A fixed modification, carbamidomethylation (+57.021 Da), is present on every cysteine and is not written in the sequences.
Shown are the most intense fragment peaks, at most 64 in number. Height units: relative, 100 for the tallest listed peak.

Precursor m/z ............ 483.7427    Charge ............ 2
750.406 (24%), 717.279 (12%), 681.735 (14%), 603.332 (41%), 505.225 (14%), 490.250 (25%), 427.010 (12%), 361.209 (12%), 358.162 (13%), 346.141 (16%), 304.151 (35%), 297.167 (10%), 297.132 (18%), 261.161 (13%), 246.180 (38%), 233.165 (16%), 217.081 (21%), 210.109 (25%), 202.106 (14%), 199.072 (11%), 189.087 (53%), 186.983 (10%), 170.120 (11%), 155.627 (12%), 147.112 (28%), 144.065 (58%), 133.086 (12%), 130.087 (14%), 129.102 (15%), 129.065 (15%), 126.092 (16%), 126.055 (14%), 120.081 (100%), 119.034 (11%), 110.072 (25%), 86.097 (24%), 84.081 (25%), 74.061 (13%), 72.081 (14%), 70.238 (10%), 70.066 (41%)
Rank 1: DTFLEDVK
Conf.: 99%
Error: +0.3 ppm | Share of listed intensity explained: 59% | Bond coverage: 6 of 7 | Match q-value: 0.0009 | From protein: Alpha-1-antiproteinase (SERPINA1, P34955) | Position in protein: 150-157 | Taxon: Bos taurus | Measured neutral mass: 965.471 Da | Order taken from the database: D1-T2
Interpreted peaks: imm. V = 72.081, imm. T = 74.061, imm. K-NH3 = 84.081, imm. L/I = 86.097, imm. F = 120.081, y1-H2O = 129.102, y1-NH3 = 130.087, y1 = 147.112, a2 = 189.087, b2-H2O = 199.072, b2 = 217.081, int FL-CO = 233.165, y2 = 246.180, int FL = 261.161, b3-H2O = 346.141, int LED = 358.162, y3 = 361.209, y4 = 490.250, int FLED = 505.225, y5 = 603.332, y6 = 750.406

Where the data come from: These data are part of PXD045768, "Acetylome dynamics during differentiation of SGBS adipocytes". Taxonomy: Homo sapiens. Recorded for this sample: strain: SGBS; material: differentiating adipocytes (cells); treatment: adipogenic differentiation; extract: acetyl-lysine immunoaffinity enriched peptides. Protease used: trypsin. Which instrument? Q Exactive HF.